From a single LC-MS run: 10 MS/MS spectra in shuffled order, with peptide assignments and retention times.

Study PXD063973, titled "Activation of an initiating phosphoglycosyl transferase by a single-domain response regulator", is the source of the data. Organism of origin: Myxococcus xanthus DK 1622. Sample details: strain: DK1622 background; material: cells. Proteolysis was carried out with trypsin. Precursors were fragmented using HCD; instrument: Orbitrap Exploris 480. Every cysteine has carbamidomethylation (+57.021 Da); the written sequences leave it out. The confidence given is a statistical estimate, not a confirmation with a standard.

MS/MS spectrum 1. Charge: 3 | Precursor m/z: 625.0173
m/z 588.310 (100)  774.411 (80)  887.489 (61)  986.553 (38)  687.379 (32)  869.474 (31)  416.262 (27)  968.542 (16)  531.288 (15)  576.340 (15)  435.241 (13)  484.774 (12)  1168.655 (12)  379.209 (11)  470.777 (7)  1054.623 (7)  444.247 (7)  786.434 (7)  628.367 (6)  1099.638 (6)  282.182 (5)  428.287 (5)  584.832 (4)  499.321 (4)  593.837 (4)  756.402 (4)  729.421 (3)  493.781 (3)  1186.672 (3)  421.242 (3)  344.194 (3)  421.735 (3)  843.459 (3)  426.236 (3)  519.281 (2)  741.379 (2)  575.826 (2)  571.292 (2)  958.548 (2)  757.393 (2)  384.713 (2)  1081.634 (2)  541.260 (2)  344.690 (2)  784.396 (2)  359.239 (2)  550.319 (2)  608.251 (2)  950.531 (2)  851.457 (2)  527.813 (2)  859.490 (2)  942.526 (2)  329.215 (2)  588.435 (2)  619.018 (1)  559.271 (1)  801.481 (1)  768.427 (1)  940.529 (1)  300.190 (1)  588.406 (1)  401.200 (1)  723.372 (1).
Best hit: KVTVAETGTVLSVGDGIAR [99%]
Peak annotations: 359.239 [y3+]; 416.262 [y4+]; 531.288 [y5+]; 588.310 [y6+]; 687.379 [y7+]; 344.194 [y7++]; 774.411 [y8+]; 723.372 [y15++]; 329.215 [b3+]; 428.287 [b4+]; 499.321 [b5+]; 628.367 [b6+]; 729.421 [b7+]; 786.434 [b8+]; 887.489 [b9+]; 444.247 [b9++]; 986.553 [b10+]; 493.781 [b10++]; 1099.638 [b11+]; 550.319 [b11++]; 1186.672 [b12+]; 593.837 [b12++]; 571.292 [y6-NH3+]; 756.402 [y8-H2O+]; 757.393 [y8-NH3+]; 768.427 [b8-H2O+]; 384.713 [b8-H2O++]; 869.474 [b9-H2O+]; 435.241 [b9-H2O++]; 968.542 [b10-H2O+]; 484.774 [b10-H2O++]; 1081.634 [b11-H2O+]; 1168.655 [b12-H2O+]; 584.832 [b12-H2O++]; 859.490 [a9+]; 619.018 [precursor-H2O+++]; 282.182 [int. VTV-H2O]; 300.190 [int. VTV]; 401.200 [int. TVAE]
Retention time: 24.0 min

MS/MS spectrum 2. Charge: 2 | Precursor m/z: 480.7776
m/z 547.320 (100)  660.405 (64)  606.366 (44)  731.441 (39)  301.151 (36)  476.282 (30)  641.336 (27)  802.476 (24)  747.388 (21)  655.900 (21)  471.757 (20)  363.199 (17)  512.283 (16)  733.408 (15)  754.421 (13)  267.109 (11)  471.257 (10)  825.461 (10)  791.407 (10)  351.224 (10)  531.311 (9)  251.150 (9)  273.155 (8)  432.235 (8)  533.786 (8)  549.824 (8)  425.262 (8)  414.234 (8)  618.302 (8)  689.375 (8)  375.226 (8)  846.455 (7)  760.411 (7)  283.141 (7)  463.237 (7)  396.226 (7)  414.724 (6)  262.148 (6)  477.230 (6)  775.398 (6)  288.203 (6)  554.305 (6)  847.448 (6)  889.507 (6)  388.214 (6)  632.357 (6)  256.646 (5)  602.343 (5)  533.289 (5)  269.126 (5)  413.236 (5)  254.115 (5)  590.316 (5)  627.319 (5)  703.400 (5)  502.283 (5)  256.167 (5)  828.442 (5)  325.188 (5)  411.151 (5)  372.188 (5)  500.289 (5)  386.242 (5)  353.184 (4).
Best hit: ASAAIALTSR [99%]
Peak annotations: 262.148 [y2+]; 363.199 [y3+]; 476.282 [y4+]; 547.320 [y5+]; 660.405 [y6+]; 731.441 [y7+]; 802.476 [y8+]; 889.507 [y9+]; 301.151 [b4+]; 414.234 [b5+]; 283.141 [b4-H2O+]; 396.226 [b5-H2O+]; 273.155 [a4+]; 386.242 [a5+]; 256.167 [int. AAI]
Retention time: 17.2 min

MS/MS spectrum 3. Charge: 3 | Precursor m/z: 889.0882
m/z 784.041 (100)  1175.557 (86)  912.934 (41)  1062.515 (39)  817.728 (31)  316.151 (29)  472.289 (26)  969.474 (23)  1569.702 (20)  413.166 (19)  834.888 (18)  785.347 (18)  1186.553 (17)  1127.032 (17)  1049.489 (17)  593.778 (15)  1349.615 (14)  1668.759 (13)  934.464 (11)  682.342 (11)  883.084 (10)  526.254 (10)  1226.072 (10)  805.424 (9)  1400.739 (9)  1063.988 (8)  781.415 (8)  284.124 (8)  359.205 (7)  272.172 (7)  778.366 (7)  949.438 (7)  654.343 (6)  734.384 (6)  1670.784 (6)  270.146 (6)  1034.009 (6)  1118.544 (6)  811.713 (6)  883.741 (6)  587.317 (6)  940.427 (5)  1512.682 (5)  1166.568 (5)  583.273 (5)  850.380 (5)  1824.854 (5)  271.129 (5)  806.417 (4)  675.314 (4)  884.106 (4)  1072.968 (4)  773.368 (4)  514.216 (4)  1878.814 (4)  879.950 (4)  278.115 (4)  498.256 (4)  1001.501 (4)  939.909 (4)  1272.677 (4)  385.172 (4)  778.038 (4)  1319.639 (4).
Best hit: DVTPEGELGVVGYYHDEAFDLSPR [99%]
Peak annotations: 272.172 [y2+]; 359.205 [y3+]; 472.289 [y4+]; 587.317 [y5+]; 734.384 [y6+]; 805.424 [y7+]; 934.464 [y8+]; 1049.489 [y9+]; 1186.553 [y10+]; 593.778 [y10++]; 1349.615 [y11+]; 675.314 [y11++]; 1512.682 [y12+]; 1569.702 [y13+]; 785.347 [y13++]; 1668.759 [y14+]; 834.888 [y14++]; 1824.854 [y16+]; 912.934 [y16++]; 969.474 [y17++]; 1034.009 [y18++]; 1062.515 [y19++]; 1127.032 [y20++]; 1175.557 [y21++]; 784.041 [y21+++]; 1226.072 [y22++]; 817.728 [y22+++]; 316.151 [b3+]; 883.084 [precursor-H2O+++]; 284.124 [int. PEG]; 385.172 [int. TPEG]; 413.166 [int. PEGE]; 526.254 [int. PEGEL]; 583.273 [int. PEGELG]
Retention time: 32.2 min

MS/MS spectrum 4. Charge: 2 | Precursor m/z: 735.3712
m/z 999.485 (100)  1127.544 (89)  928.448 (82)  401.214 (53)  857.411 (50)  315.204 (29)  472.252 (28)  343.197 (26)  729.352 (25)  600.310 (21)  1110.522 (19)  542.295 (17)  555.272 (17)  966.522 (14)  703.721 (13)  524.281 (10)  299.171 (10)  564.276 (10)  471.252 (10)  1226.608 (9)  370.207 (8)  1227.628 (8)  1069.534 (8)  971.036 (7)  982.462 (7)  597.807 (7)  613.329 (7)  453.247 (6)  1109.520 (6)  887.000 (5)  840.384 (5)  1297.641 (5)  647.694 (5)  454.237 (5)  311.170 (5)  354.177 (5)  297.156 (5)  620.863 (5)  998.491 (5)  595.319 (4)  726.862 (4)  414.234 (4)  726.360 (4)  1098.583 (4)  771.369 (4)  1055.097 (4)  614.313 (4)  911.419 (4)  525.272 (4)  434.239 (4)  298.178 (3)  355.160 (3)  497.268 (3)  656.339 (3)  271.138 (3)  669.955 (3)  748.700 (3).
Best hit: ATAVQAAQEQAPER [99%]
Peak annotations: 401.214 [y3+]; 472.252 [y4+]; 600.310 [y5+]; 729.352 [y6+]; 857.411 [y7+]; 928.448 [y8+]; 999.485 [y9+]; 1127.544 [y10+]; 564.276 [y10++]; 1226.608 [y11+]; 1297.641 [y12+]; 343.197 [b4+]; 471.252 [b5+]; 542.295 [b6+]; 613.329 [b7+]; 998.491 [b10+]; 1069.534 [b11+]; 454.237 [y4-H2O+]; 840.384 [y7-NH3+]; 911.419 [y8-NH3+]; 982.462 [y9-NH3+]; 1110.522 [y10-NH3+]; 555.272 [y10-H2O++]; 453.247 [b5-H2O+]; 524.281 [b6-H2O+]; 525.272 [b6-NH3+]; 595.319 [b7-H2O+]; 315.204 [a4+]; 726.360 [precursor-H2O++]; 726.862 [precursor-NH3++]; 271.138 [int. QAA]; 297.156 [int. QAP]; 299.171 [int. AVQ]; 370.207 [int. AVQA]
Retention time: 12.3 min

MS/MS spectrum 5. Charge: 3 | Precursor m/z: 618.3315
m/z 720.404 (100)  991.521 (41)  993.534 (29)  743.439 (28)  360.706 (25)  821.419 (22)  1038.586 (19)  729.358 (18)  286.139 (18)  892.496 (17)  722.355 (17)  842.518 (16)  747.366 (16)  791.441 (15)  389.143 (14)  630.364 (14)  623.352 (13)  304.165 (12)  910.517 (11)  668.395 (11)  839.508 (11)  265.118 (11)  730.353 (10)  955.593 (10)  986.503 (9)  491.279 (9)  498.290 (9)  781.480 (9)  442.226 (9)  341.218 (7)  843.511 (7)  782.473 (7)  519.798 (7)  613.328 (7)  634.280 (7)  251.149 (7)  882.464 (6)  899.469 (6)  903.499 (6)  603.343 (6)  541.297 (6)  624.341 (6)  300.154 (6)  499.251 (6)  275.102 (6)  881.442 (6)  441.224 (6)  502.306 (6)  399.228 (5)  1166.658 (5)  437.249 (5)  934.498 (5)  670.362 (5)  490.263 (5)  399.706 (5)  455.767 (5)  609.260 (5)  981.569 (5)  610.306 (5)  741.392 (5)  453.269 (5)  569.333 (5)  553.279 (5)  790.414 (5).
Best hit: EYNLNLITTAPSVVYR [99%]
Peak annotations: 437.249 [y3+]; 623.352 [y5+]; 720.404 [y6+]; 360.706 [y6++]; 791.441 [y7+]; 892.496 [y8+]; 993.534 [y9+]; 634.280 [b5+]; 747.366 [b6+]; 275.102 [b2-H2O+]; 389.143 [b3-H2O+]; 729.358 [b6-H2O+]; 265.118 [a2+]; 341.218 [int. LNL]
Retention time: 32.6 min

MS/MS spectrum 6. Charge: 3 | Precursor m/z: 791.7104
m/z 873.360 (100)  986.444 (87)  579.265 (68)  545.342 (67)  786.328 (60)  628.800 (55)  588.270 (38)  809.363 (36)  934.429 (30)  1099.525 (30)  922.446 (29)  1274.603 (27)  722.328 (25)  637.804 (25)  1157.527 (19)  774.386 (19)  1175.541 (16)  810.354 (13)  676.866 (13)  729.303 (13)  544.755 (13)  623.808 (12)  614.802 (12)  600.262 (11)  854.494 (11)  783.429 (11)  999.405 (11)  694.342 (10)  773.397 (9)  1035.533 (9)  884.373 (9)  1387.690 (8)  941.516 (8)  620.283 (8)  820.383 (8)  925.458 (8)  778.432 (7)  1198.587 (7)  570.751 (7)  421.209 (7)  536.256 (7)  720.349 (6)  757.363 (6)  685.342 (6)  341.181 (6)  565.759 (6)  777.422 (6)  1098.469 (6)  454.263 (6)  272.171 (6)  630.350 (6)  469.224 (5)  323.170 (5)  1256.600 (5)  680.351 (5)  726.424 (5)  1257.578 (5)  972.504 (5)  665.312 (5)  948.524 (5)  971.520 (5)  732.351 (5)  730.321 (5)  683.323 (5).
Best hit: YADQDKVNPGSVILSGEMM(ox)FR [90%] / YADQDKVNPGSVILSGEM(ox)MFR [10%]
Peak annotations, taking the likeliest candidate: 469.224 [y3+]; 600.262 [y4+]; 729.303 [y5+]; 786.328 [y6+]; 873.360 [y7+]; 986.444 [y8+]; 1099.525 [y9+]; 1198.587 [y10+]; 720.349 [y13++]; 820.383 [b7+]; 934.429 [b8+]; 544.755 [b10++]; 1175.541 [b11+]; 588.270 [b11++]; 1274.603 [b12+]; 637.804 [b12++]; 1387.690 [b13+]; 694.342 [b13++]; 665.312 [y5-CH4SO+]; 722.328 [y6-CH4SO+]; 809.363 [y7-CH4SO+]; 922.446 [y8-CH4SO+]; 1035.533 [y9-CH4SO+]; 1157.527 [b11-H2O+]; 579.265 [b11-H2O++]; 1256.600 [b12-H2O+]; 1257.578 [b12-NH3+]; 628.800 [b12-H2O++]; 685.342 [b13-H2O++]; 341.181 [int. PGSV]; 454.263 [int. PGSVI]
Retention time: 29.8 min

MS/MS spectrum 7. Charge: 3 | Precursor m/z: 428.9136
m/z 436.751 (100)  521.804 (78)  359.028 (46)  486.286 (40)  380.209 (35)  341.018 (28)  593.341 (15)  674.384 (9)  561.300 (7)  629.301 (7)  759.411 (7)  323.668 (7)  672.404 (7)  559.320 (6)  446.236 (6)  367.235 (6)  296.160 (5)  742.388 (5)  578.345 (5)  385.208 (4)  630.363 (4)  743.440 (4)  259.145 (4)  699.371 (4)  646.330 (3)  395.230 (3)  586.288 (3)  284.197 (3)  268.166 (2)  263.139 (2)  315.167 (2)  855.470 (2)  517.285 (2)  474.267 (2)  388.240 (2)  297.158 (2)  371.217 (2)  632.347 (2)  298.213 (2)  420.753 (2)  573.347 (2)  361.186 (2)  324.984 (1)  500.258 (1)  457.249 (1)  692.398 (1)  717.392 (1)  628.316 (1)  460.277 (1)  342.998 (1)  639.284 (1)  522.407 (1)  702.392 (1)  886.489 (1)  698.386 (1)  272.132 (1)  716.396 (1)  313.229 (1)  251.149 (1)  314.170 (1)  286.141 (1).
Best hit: ELAVLLEEGRR [99%]
Peak annotations: 388.240 [y3+]; 517.285 [y4+]; 259.145 [y4++]; 646.330 [y5+]; 323.668 [y5++]; 759.411 [y6+]; 380.209 [y6++]; 436.751 [y7++]; 486.286 [y8++]; 521.804 [y9++]; 578.345 [y10++]; 314.170 [b3+]; 371.217 [y3-NH3+]; 500.258 [y4-NH3+]; 628.316 [y5-H2O+]; 629.301 [y5-NH3+]; 742.388 [y6-NH3+]; 855.470 [y7-NH3+]; 296.160 [b3-H2O+]; 395.230 [b4-H2O+]; 284.197 [int. LAV]
Retention time: 23.1 min

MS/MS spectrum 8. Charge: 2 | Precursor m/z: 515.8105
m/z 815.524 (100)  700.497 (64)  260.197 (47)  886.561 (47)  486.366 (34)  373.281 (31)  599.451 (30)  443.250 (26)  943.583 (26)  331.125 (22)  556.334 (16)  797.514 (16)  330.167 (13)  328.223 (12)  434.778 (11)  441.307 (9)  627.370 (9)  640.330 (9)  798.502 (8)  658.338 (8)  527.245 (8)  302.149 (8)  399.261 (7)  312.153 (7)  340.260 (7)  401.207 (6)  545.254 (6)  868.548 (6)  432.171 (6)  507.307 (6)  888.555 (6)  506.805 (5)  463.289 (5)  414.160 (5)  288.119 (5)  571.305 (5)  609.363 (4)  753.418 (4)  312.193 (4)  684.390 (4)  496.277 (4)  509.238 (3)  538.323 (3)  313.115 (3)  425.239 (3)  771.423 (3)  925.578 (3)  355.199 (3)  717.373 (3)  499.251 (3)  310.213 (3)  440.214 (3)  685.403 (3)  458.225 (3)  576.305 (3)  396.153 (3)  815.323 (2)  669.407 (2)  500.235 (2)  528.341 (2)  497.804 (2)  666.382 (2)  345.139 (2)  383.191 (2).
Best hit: SGADTLLIIK [99%]
Peak annotations: 260.197 [y2+]; 373.281 [y3+]; 486.366 [y4+]; 599.451 [y5+]; 700.497 [y6+]; 815.524 [y7+]; 886.561 [y8+]; 943.583 [y9+]; 331.125 [b4+]; 432.171 [b5+]; 545.254 [b6+]; 658.338 [b7+]; 771.423 [b8+]; 797.514 [y7-H2O+]; 798.502 [y7-NH3+]; 399.261 [y7-H2O++]; 868.548 [y8-H2O+]; 434.778 [y8-H2O++]; 925.578 [y9-H2O+]; 463.289 [y9-H2O++]; 313.115 [b4-H2O+]; 414.160 [b5-H2O+]; 527.245 [b6-H2O+]; 640.330 [b7-H2O+]; 753.418 [b8-H2O+]; 506.805 [precursor-H2O++]; 288.119 [int. ADT]; 310.213 [int. TLL-H2O]; 312.153 [int. DTL-H2O]; 328.223 [int. TLL]; 330.167 [int. DTL]; 340.260 [int. LLI]; 345.139 [int. GADT]; 401.207 [int. ADTL]; 441.307 [int. TLLI]; 443.250 [int. DTLL]; 507.307 [precursor-H2O++ isotope]
Retention time: 27.3 min

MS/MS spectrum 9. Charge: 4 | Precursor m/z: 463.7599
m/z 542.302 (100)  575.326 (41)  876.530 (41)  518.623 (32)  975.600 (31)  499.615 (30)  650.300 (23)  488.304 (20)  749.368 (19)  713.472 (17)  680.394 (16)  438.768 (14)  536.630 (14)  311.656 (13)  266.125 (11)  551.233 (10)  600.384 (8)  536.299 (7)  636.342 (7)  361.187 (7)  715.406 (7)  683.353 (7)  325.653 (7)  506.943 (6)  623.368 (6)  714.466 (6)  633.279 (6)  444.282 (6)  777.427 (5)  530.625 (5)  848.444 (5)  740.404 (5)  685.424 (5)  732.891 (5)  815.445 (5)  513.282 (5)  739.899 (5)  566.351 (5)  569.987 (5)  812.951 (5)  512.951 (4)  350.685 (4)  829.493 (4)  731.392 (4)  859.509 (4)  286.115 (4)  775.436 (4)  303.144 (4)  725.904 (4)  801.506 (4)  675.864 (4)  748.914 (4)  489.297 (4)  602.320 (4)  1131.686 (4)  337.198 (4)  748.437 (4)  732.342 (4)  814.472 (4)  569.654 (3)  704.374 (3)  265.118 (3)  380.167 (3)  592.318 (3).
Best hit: GAVAGHNNGVVYIRPSIK [99%]
Peak annotations: 444.282 [y4+]; 600.384 [y5+]; 713.472 [y6+]; 876.530 [y7+]; 438.768 [y7++]; 975.600 [y8+]; 488.304 [y8++]; 1131.686 [y10+]; 566.351 [y10++]; 623.368 [y11++]; 680.394 [y12++]; 748.914 [y13++]; 499.615 [y13+++]; 777.427 [y14++]; 518.623 [y14+++]; 812.951 [y15++]; 542.302 [y15+++]; 575.326 [y16+++]; 859.509 [y7-NH3+]; 740.404 [y13-NH3++]; 266.125 [int. AGH]; 286.115 [int. NNG]; 380.167 [int. AGHN]
Retention time: 17.8 min

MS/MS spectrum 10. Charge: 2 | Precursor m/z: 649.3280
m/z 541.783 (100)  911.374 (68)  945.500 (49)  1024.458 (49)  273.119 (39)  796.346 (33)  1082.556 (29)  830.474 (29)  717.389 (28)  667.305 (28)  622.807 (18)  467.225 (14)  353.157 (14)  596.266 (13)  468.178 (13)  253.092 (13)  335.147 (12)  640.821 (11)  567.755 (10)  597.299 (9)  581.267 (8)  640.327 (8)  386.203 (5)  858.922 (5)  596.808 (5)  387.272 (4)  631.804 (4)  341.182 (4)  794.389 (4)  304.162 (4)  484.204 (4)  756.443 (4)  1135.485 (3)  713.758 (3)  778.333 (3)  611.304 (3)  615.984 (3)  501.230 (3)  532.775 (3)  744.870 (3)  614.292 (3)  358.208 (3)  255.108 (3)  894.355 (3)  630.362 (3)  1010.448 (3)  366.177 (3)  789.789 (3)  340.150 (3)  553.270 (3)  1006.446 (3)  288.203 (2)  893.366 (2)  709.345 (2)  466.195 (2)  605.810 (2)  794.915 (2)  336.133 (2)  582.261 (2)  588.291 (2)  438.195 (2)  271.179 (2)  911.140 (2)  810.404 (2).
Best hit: SQHDISNEVIR [99%]
Peak annotations: 288.203 [y2+]; 387.272 [y3+]; 630.362 [y5+]; 717.389 [y6+]; 830.474 [y7+]; 945.500 [y8+]; 1082.556 [y9+]; 541.783 [y9++]; 605.810 [y10++]; 353.157 [b3+]; 468.178 [b4+]; 581.267 [b5+]; 911.374 [b8+]; 1010.448 [b9+]; 271.179 [y2-NH3+]; 532.775 [y9-H2O++]; 596.808 [y10-H2O++]; 597.299 [y10-NH3++]; 335.147 [b3-H2O+]; 336.133 [b3-NH3+]; 893.366 [b8-H2O+]; 894.355 [b8-NH3+]; 553.270 [b10-H2O++]; 640.327 [precursor-H2O++]; 640.821 [precursor-NH3++]; 253.092 [int. HD]; 366.177 [int. HDI]
Probable co-eluting peptide: SGQLDEAEYER (2+, m/z 648.79): 273.119 [b3+]; 304.162 [y2+]; 386.203 [b4+]; 467.225 [y3+]; 501.230 [b5+]; 596.266 [y4+]; 667.305 [y5+]; 796.346 [y6+]; 1024.458 [y8+]
Retention time: 13.9 min